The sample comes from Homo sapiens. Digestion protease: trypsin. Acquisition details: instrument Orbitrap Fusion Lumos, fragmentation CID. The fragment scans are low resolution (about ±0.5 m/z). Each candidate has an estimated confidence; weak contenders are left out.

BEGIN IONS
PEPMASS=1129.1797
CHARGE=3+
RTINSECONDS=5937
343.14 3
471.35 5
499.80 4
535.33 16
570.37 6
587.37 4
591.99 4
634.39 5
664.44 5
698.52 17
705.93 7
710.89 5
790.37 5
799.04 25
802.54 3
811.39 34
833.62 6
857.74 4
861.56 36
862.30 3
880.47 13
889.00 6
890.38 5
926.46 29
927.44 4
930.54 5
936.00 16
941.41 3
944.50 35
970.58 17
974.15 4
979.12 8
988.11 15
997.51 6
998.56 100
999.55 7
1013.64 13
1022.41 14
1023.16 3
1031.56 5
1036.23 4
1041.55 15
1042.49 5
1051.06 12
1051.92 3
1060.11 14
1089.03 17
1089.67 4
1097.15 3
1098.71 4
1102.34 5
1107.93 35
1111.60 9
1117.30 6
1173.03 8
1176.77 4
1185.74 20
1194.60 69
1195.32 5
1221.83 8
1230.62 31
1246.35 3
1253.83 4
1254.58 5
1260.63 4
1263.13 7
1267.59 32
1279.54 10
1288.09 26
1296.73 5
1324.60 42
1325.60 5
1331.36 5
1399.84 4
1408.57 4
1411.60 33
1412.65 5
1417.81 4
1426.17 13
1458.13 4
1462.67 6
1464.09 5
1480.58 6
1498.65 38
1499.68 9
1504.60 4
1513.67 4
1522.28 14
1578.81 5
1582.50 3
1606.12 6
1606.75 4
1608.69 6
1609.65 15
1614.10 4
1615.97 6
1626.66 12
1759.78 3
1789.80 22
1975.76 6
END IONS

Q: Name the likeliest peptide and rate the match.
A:
- [TMT6plex]-IVQQYHPSNNGEYQSSGPEDDFESC[Carbamidomethyl]LR	0.99

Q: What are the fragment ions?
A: 998.56 = b6, 1194.60 = y21++, 1324.60 = y11, 1498.65 = y13, 861.56 = b5, 944.50 = b14++, 811.39 = y6, 1411.60 = y12, 1267.59 = y10, 1230.62 = b20++, 926.46 = y7, 1288.09 = b21++, 799.04 = b12++, 1789.80 = y15, 1185.74 = y21-H2O++, 970.58 = a6, 698.52 = b4, 535.33 = y4, 1609.65 = y14-NH3, 1041.55 = y8, 988.11 = b15++, 1060.11 = b17++, 1522.28 = y26++, 1022.41 = b16-H2O++, 880.47 = b13++, 1426.17 = b23++, 1626.66 = y14, 1051.06 = b17-H2O++, 1499.68 = y13 M+1, 979.12 = b15-H2O++, 1173.03 = b19++, 999.55 = b6 M+1, 1263.13 = y22++, 705.93 = b10++, 570.37 = b3, 1608.69 = y14-H2O, 1975.76 = y17, 664.44 = y5, 1296.73 = b9, 1412.65 = y12 M+1, 1325.60 = y11 M+1, 1031.56 = b16++, 634.39 = y10++, 1578.81 = b12-H2O, 1042.49 = y8 M+1, 499.80 = b6++, 591.99 = b8++, 1408.57 = y24++, 927.44 = y7 M+1, 1759.78 = b13

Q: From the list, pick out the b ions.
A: b3, b4, b5, b6, b8, b9, b10, b12, b13, b14, b15, b16, b17, b19, b20, b21 and b23.

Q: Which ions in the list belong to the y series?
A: y4, y5, y6, y7, y8, y10, y11, y12, y13, y14, y15, y17, y21, y22, y24 and y26.

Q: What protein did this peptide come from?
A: AP-1 complex-associated regulatory protein (AP1AR, Q63HQ0), residues 133 to 159.

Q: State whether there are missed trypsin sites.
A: None.